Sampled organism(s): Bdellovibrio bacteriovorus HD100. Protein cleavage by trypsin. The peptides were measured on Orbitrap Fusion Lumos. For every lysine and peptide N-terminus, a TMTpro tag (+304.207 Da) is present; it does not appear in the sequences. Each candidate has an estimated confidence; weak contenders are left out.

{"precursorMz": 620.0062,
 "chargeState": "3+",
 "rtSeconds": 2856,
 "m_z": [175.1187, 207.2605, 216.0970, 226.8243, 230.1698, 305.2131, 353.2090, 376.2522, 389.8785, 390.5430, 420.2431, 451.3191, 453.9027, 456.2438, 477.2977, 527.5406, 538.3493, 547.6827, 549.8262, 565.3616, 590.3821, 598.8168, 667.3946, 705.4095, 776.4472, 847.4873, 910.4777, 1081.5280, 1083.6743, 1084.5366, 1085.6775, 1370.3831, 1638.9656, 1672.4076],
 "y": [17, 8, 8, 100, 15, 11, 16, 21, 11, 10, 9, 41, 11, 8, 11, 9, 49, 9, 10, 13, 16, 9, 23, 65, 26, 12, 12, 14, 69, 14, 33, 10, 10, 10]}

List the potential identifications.
ATIDAATNEESK - confident

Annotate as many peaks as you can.
305.2131 [cleaved tag], 376.2522 [b1+], 451.3191 [y1+], 477.2977 [b2+], 538.3493 [y2+], 590.3821 [b3+], 667.3946 [y3+], 705.4095 [b4+], 776.4472 [b5+], 847.4873 [b6+], 910.4777 [y5+]

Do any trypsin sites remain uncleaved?
None were missed.

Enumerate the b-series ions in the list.
b1, b2, b3, b4, b5 and b6.